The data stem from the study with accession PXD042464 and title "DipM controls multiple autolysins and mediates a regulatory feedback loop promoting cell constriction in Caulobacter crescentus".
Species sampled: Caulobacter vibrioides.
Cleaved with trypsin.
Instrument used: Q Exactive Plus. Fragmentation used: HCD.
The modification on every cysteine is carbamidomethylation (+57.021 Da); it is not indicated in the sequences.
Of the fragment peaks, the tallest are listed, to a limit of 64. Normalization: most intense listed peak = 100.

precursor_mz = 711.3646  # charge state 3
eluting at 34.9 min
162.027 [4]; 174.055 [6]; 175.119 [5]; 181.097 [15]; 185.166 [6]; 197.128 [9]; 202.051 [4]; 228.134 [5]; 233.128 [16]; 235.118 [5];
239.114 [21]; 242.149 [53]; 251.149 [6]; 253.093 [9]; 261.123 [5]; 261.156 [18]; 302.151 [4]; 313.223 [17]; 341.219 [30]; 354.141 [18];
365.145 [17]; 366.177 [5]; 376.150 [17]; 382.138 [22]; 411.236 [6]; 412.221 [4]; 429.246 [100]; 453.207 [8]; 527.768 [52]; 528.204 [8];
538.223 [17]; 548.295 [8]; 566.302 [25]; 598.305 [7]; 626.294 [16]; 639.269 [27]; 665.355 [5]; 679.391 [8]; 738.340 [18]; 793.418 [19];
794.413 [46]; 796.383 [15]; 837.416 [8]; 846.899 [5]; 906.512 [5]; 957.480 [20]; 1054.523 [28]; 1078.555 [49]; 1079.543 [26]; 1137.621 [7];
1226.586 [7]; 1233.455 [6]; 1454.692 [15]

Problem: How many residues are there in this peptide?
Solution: Number of residues: 20.

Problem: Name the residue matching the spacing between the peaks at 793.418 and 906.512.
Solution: The observed gap, 113.094, agrees with the residue mass of leucine or isoleucine (L/I), 113.084.

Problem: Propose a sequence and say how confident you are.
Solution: AGLVVTHDIGDPYDIHPANK
Confidence: high, 99%
Competing matches: none close

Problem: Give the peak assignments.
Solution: 261.156: y2, 429.246: y4, 566.302: y5, 679.391: y6, 794.413: y7, 957.480: y8, 1054.523: y9, 527.768: y9++, 1226.586: y11, 1454.692: y13, 796.383: y14++, 846.899: y15++, 242.149: b3, 341.219: b4, 793.418: b8, 906.512: b9, 1078.555: b11, 411.236: y4-H2O, 412.221: y4-NH3, 313.223: a4, 233.128: internal PY-CO, 235.118: internal HP, 239.114: internal TH, 251.149: internal IH, 253.093: internal HD, 261.123: internal PY, 354.141: internal THD, 366.177: internal HDI, 376.150: internal DPY, 453.207: internal VTHD, 626.294: internal PYDIH

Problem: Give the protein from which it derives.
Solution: Sialic acid-specific 9-O-acetylesterase (CCNA_03151, A0A0H3CCH7), residues 503 to 522.

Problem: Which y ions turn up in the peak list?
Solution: y2, y4, y5, y6, y7, y8, y9, y11, y13, y14 and y15.

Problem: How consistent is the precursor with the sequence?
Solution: Calculation gives m/z 711.3639, hence an error of +1.0 ppm.